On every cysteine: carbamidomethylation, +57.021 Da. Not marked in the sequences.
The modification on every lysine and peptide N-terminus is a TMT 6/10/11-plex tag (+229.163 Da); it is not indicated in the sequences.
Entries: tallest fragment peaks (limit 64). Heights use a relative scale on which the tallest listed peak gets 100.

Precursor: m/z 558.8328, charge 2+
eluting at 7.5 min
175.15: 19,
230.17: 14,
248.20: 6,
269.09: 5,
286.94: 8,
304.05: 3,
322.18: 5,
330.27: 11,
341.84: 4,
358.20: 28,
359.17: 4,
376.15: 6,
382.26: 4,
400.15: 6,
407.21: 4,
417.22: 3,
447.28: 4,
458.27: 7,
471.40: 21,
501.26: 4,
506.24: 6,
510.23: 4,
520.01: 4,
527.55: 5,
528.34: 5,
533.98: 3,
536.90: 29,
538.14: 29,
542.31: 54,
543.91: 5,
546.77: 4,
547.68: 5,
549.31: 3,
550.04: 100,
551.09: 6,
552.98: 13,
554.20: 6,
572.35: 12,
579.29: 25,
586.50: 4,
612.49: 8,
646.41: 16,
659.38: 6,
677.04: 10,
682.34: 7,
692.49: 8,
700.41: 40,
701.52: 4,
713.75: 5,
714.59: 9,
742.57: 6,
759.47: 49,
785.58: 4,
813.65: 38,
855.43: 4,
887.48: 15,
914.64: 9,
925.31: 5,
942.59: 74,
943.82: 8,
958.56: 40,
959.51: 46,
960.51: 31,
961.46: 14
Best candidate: QLTQLER (0.98)
Mods: only the fixed ones | Elemental formula: C45[13C]4H86N13[15N]O15 | Calculated monoisotopic mass: 1115.6502 Da | Share of listed intensity explained: 47% | Protein match: CBY1-interacting BAR domain-containing protein 1 (CIBAR1, A1XBS5) | Protein positions: 126-132
Fragment ions: 175.15 (y1), 304.05 (y2), 330.27 (a1), 358.20 (b1), 359.17 (b1 iso1), 400.15 (y3-17), 417.22 (y3), 471.40 (b2), 528.34 (y4-17), 550.04 (precursor-18(2+)), 572.35 (b3), 646.41 (y5), 682.34 (b4-18), 700.41 (b4), 701.52 (b4 iso1), 759.47 (y6), 785.58 (a5), 813.65 (b5), 942.59 (b6)

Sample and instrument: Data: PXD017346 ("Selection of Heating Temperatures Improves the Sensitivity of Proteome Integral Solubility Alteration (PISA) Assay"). organism=Homo sapiens. Sample conditions: material: cell line lysate. The peptides come from proteins digested with trypsin. Fragment spectra were generated by CID and measured on Orbitrap Fusion. Fragment masses are of low resolution, good to about 0.5 m/z.